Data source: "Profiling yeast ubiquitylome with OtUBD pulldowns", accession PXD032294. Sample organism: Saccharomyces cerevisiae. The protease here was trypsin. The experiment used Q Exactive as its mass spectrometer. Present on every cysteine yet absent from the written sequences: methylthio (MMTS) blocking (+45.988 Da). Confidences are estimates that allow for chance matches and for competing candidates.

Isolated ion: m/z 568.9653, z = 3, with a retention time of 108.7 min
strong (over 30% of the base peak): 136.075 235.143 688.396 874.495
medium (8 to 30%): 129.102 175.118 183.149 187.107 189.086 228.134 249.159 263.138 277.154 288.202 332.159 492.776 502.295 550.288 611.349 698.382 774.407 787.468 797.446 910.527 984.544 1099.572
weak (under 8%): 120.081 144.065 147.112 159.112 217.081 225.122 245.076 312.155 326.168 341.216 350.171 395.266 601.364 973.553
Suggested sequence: DTIYIDPIGGDKELR (0.90)
Formula: C75H121N19O26
Precursor mass error: +0.6 ppm
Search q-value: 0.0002
Annotated peaks: 175.118 y1+; 288.202 y2+; 774.407 y7+; 984.544 y9+; 492.776 y9++; 1099.572 y10+; 550.288 y10++; 217.081 b2+; 312.155 b3-H2O+; 189.086 a2+; 326.168 int. IDP; 136.075 immonium Y
Likely also present: INLVSPPELR (2+), giving 228.134 b2+; 341.216 b3+; 611.349 y5+; 698.382 y6+; 797.446 y7+; 910.527 y8+